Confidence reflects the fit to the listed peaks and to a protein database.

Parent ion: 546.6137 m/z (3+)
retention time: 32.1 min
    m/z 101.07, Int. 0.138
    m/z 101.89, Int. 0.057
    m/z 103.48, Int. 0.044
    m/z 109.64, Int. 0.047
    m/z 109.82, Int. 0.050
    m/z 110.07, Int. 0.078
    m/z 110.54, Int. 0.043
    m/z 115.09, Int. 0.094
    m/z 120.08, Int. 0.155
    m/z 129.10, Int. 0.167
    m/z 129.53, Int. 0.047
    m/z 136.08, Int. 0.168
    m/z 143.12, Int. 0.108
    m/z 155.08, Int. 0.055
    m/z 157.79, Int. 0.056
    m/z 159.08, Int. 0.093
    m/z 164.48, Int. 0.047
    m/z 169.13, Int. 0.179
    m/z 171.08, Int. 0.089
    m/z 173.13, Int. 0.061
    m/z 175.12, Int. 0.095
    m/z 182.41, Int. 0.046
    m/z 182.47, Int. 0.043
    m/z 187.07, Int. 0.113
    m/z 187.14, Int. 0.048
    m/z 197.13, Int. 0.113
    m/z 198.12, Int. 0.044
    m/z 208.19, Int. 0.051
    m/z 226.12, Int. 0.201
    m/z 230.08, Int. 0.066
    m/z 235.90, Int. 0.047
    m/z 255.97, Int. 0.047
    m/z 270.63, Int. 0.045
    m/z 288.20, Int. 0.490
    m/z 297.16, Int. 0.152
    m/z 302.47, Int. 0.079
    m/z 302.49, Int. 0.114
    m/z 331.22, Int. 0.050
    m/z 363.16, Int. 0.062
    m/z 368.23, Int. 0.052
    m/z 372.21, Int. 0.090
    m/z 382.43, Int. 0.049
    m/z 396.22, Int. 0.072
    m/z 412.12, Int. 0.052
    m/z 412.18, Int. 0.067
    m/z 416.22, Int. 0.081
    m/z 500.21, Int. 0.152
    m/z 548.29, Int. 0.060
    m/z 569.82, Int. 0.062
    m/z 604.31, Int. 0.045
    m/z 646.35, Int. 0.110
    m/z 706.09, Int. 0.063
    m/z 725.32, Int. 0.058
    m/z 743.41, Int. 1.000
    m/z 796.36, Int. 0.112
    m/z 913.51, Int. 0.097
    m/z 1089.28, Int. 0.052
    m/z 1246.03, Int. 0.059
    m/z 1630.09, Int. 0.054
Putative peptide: DAQGQPQAVPVSGDLR
Est. probability: 99%
Calculated mass: 1636.8169 Da
Precursor error: +1.4 ppm
Cleavages seen: 8 of 15
Species: Homo sapiens
Peak identities:
175.12: y(1)
288.20: y(2)
646.35: y(6)
743.41: y(7)
372.21: y(7)^2
913.51: y(9)
569.82: y(11)^2
187.07: b(2)
500.21: b(5)
725.32: b(7)
796.36: b(8)
159.08: a(2)
169.13: internal VP-CO
197.13: internal VP
198.12: internal QP-CO
226.12: internal QP
297.16: internal PQA
396.22: internal PQAV
101.07: immonium Q

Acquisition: Derived from Homo sapiens. Peptides were produced with trypsin as the protease. The measurements were made on Q Exactive.